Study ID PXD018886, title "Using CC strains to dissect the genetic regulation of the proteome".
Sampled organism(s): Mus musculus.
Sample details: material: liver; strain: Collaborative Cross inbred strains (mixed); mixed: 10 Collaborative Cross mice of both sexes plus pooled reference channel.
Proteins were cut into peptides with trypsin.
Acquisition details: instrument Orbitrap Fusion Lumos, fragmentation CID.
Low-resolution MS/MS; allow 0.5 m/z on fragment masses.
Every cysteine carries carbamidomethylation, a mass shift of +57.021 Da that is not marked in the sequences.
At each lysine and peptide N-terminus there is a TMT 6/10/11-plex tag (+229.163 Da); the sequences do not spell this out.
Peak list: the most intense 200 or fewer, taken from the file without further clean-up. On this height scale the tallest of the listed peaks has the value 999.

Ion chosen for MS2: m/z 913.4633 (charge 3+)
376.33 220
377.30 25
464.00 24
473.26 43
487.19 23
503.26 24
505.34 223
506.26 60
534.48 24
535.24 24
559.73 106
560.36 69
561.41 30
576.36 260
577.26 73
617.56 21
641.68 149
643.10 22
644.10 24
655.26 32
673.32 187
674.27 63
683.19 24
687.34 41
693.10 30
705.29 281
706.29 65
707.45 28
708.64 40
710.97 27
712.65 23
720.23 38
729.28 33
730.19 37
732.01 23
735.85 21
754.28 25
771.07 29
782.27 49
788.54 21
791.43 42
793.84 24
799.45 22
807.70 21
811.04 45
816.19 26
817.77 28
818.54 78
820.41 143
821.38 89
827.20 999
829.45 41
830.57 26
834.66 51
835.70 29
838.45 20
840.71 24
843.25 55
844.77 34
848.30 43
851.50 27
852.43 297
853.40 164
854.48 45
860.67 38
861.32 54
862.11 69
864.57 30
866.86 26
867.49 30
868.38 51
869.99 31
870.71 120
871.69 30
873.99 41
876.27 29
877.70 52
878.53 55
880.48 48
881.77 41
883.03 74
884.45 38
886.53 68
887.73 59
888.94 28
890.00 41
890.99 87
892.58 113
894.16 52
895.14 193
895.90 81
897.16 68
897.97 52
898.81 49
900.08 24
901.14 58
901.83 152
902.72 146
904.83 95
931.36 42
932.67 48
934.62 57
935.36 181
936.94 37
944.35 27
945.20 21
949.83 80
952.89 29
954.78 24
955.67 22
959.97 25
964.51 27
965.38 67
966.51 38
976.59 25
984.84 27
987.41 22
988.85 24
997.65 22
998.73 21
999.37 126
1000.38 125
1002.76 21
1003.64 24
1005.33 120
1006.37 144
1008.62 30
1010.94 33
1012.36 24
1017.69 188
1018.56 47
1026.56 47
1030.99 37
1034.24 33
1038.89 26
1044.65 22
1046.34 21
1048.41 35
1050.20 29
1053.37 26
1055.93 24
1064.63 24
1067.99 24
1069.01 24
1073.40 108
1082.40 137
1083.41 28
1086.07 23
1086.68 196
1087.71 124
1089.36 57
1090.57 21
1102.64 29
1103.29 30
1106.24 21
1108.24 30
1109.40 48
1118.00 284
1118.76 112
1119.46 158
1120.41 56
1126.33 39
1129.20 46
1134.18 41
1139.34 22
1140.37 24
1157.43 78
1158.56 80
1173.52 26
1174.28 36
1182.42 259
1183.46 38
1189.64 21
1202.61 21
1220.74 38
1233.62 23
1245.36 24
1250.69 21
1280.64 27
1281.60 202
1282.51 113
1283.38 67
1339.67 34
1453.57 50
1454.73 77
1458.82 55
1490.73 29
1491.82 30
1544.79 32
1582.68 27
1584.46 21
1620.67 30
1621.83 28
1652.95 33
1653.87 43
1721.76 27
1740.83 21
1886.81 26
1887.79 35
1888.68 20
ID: GGESIFGQLYGDQASFFEAEK
Match probability: 99%
PTMs: only the fixed ones
Molecular formula: C119[13C]8H186N26[15N]2O39
Precursor mass error: +1.4 ppm
Share of listed intensity explained: 43%
Source protein: Peptidyl-prolyl cis-trans isomerase-like 4 (Ppil4, Q9CXG3)
Measured neutral mass: 2737.368 Da
Assigned peaks: y1 376.33 | y2 505.34 | y3 576.36 | y4 705.29 | y5 852.43 | y6 999.37 | y7 1086.68 | y12 1620.67 | b3 473.26 | b4 560.36 | b5 673.32 | b6 820.41 | b9++ 559.73 | b10 1281.60 | b10++ 641.68 | b14++ 827.20 | b15++ 870.71 | b16 1886.81 | b17++ 1017.69 | b18++ 1082.40 | b19++ 1118.00 | b20++ 1182.42 | y1 iso1 377.30 | y2 iso1 506.26 | b4 iso1 561.41 | y3 iso1 577.26 | b5 iso1 674.27 | y4 iso1 706.29 | b6 iso1 821.38 | y5 iso1 853.40 | y7 iso1 1087.71 | b10 iso1 1282.51 | y12 iso1 1621.83 | b16 iso1 1887.79